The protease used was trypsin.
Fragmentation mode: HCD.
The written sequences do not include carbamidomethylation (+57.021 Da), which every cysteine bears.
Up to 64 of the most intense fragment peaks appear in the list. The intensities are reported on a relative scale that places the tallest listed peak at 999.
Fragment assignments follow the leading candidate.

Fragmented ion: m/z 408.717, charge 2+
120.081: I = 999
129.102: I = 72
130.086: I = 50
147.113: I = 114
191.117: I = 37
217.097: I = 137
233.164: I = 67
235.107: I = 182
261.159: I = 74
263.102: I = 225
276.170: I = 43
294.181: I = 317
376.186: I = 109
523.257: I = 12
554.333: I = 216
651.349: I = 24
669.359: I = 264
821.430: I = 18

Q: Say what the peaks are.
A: 147.113 (y1 +K) | 294.181 (y2 +F) | 554.333 (y4 +FL) | 669.359 (y5 +D) | 263.102 (b2 +FD) | 523.257 (b4 +FL) | 129.102 (y1-H2O) | 130.086 (y1-NH3) | 276.170 (y2-H2O) | 651.349 (y5-H2O) | 235.107 (a2) | 233.164 (int FL-CO) | 261.159 (int FL) | 376.186 (int DFL) | 120.081 (Imm-F)

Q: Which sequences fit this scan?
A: FDFLFK, very likely

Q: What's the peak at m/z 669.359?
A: m/z 669.359 is y5: the last 5 residues (DFLFK), charge 1+.

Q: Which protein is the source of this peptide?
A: Beta-taxilin (TXLNB, Q8N3L3), residues 162 to 167.

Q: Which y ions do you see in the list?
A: y1, y2, y4 and y5.